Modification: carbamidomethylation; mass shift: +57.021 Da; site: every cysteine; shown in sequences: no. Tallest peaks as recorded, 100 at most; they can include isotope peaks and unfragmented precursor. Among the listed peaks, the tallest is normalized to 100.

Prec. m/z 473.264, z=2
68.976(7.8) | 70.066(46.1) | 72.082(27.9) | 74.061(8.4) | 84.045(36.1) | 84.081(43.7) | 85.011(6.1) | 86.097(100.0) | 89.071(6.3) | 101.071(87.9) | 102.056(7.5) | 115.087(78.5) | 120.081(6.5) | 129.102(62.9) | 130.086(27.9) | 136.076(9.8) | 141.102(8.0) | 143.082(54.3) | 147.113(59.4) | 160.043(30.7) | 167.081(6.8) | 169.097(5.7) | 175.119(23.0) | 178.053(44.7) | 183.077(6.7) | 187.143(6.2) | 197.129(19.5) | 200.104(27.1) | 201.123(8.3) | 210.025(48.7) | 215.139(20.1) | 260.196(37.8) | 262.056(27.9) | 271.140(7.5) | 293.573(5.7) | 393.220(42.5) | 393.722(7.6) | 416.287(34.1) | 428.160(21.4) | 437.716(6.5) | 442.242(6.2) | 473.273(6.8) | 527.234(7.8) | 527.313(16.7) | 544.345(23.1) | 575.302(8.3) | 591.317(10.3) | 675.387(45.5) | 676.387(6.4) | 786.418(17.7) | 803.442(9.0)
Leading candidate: AAQMQGVLK
Assignment confidence: 99%
PTMs: none
Source protein: Short stop, isoform H (shot, A1Z9J3)
Residues the ladder does not order: G6-V7
Peaks accounted for:
147.11	y1
260.20	y2
416.29	y4
544.35	y5
675.39	y6
803.44	y7
143.08	b2
271.14	b3
129.10	y1-H2O
130.09	y1-NH3
527.31	y5-NH3
786.42	y7-NH3
115.09	a2
200.10	int(AQ)
72.08	Imm-V
84.05	Imm-Q-NH3
84.08	Imm-K-NH3
86.10	Imm-L/I
101.07	Imm-Q
676.39	y6 isotope

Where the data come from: The sample was taken from Drosophila melanogaster. Experimental condition: material: whole larvae lysate; extract: anti-Myc immunoprecipitation. Digestion protease: trypsin. Acquisition instrument: Q Exactive.